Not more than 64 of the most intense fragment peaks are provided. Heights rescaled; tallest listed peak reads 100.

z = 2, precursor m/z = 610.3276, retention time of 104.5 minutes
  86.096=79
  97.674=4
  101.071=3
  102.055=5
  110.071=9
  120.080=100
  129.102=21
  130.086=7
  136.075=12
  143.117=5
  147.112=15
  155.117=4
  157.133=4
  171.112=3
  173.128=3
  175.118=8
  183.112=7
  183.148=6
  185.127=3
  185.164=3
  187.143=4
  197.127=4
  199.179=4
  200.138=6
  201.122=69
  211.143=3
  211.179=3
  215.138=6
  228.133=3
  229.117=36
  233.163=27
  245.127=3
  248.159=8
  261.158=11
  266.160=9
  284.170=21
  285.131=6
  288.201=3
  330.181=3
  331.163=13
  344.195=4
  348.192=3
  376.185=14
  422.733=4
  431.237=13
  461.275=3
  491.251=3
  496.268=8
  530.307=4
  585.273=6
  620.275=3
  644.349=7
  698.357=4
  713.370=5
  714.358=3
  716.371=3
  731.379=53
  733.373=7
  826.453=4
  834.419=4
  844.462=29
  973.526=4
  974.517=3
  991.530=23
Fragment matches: immonium L/I at 86.096, immonium H at 110.071, immonium F at 120.080, y1-H2O at 129.102, y1-NH3 at 130.086, y1 at 147.112, a2 at 201.122, b2 at 229.117, int LF-CO at 233.163, int LF at 261.158, y2-H2O at 266.160, y2 at 284.170, int FH at 285.131, a3 at 348.192, b3 at 376.185, y7 2+ at 422.733, y3 at 431.237, int LFLS at 461.275, y8 2+ at 496.268, y4 at 530.307, y5 at 644.349, y6-H2O at 713.370, y6-NH3 at 714.358, y6 at 731.379, y7-H2O at 826.453, y7 at 844.462, y8-H2O at 973.526, y8 at 991.530
Best hit: N[+0.9840]LFLSNVFHK [0.98]
Molecular formula: C58H86N14O15
Explained intensity: 78%
Bond coverage: 8 of 9
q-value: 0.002
Protein match: Serpin B10 (SERPINB10, P48595)
Observed mass: 1218.641 Da

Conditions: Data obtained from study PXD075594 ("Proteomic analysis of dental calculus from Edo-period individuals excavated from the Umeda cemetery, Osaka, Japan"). The material is from Homo sapiens. Sample details: material: dental calculus (archaeological). The protease used was trypsin. How were the spectra acquired? On Q Exactive Plus, using HCD.